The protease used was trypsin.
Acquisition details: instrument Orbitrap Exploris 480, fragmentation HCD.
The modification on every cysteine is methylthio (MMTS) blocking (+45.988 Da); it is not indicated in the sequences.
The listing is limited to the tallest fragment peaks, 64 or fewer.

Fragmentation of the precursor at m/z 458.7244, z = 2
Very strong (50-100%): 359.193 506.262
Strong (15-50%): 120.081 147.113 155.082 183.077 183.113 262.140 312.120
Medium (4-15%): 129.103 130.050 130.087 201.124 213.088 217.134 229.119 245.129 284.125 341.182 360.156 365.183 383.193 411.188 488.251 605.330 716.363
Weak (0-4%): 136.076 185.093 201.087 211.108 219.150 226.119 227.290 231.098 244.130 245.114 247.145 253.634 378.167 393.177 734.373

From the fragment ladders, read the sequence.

The precursor m/z of 458.7244 at charge 2+ translates to a neutral mass of 915.434 Da.

y series, read from the C-terminus, starting from water plus a proton (19.018):
y1 147.113: +128.095 = K
y2 262.140: +115.027 = D
y3 359.193: +97.053 = P
y4 506.262: +147.069 = F
y5 605.330: +99.068 = V
y6 734.373: +129.043 = E
How far from the last y ion to MH+? 182.07 = a stretch of undetermined residues

Beginning at a proton (1.007), read the b ions from the N-terminus:
b 183.077: +182.070 = a stretch of undetermined residues
b 312.120: +129.043 = E
b 411.188: +99.068 = V

Together the steps give <182.070>EVFPDK, with each open stretch written as its mass.

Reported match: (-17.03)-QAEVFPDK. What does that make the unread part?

182.070: (-17.03)-QA, 182.069 by calculation
The peptide's calculated mass is 915.434 Da.

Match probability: 0.99
Identified fragments: y3 = 359.193 | y4 = 506.262 | b3 = 312.120 | y2 = 262.140 | a2 = 155.082 | b2 = 183.077 | y1 = 147.113 | imm F = 120.081 | a4 = 383.193 | int(PD) = 213.088 | a3 = 284.125 | y1-H2O = 129.103 | y5 = 605.330 | y4-H2O = 488.251 | y3-H2O = 341.182 | b4 = 411.188 | y6-H2O = 716.363 | int(FP-CO) = 217.134 | y1-NH3 = 130.087 | int(FP) = 245.129 | int(FPD) = 360.156 | int(EV) = 229.119 | int(EV-CO) = 201.124 | int(PD-CO) = 185.093 | y2-H2O = 244.130 | y6 = 734.373 | int(VF-CO) = 219.150 | b4-H2O = 393.177 | y4++ = 253.634 | y2-NH3 = 245.114 | int(AE) = 201.087 | int(VF) = 247.145 | int(EV-H2O) = 211.108